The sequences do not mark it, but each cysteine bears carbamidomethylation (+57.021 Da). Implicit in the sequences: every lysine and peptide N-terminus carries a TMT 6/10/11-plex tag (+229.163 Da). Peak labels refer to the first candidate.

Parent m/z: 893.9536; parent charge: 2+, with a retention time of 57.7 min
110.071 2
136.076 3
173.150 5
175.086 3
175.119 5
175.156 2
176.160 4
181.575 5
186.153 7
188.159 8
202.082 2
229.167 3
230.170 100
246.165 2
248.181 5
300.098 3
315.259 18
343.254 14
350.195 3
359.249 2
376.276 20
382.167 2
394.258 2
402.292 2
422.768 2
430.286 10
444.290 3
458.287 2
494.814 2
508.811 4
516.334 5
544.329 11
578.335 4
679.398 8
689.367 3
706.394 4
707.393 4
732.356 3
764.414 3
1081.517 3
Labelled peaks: 376.276 -> y1 | 578.335 -> y3 | 706.394 -> y4 | 343.254 -> b1 | 430.286 -> b2 | 544.329 -> b3 | 707.393 -> b4 | 764.414 -> b5 | 1081.517 -> b7 | 359.249 -> y1-NH3 | 689.367 -> y4-NH3 | 315.259 -> a1 | 402.292 -> a2 | 516.334 -> a3 | 679.398 -> a4 | 136.076 -> Y immonium | 230.170 -> whole tag
Shortlist:
- ISNYGW(ox)DQSDK (0.75)
- something else (0.25)
Measured neutral mass: 1785.893 Da

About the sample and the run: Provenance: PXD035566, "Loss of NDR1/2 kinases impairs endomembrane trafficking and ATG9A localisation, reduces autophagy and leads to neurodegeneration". Organism(s): Mus musculus. Conditions of this sample: strain: C57BL/6J background; material: hippocampus; time: postnatal day 20; extract: total proteome (phospho-enrichment flow-through), high-pH reversed-phase fraction; tmt mix: 5 control and 5 Ndr1/2 double knockout hippocampi; fraction: high-pH fraction 4. Digest: trypsin. Peptides were fragmented with HCD and the spectra were recorded on Orbitrap Eclipse.